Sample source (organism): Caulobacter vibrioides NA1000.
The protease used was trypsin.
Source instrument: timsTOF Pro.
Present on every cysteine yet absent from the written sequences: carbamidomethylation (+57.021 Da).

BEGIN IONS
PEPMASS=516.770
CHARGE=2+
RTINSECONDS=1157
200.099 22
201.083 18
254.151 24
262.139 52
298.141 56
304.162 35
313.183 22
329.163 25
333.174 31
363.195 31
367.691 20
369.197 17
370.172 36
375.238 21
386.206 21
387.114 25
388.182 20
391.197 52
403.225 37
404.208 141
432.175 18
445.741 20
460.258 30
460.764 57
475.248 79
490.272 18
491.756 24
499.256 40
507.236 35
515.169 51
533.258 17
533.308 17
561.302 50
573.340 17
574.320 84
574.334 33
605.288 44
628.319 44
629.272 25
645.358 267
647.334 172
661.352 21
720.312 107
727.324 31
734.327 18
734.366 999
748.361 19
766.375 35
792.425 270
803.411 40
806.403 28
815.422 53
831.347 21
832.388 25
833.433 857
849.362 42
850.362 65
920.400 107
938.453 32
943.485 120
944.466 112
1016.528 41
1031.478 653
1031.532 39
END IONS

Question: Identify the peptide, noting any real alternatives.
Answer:
1. AQVSEITER (confidence 99%)

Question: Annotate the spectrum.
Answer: 304.162 -> y2, 367.691 -> y6²⁺, 386.206 -> b4, 388.182 -> y3-NH3, 628.319 -> b6, 647.334 -> y5, 734.366 -> y6, 815.422 -> y7-H2O, 833.433 -> y7, 943.485 -> y8-H2O, 944.466 -> y8-NH3

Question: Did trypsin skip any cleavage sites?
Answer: Count: 0.

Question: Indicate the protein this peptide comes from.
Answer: Phosphoserine phosphatase (CCNA_02182, A0A0H3C974), residues 105 to 113.

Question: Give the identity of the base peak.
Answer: Ion y6 is the peak at m/z 734.366: the last 6 residues (SEITER), charge 1+.

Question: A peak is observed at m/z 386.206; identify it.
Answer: That peak, m/z 386.206, is b4: the first 4 residues (AQVS), charge 1+.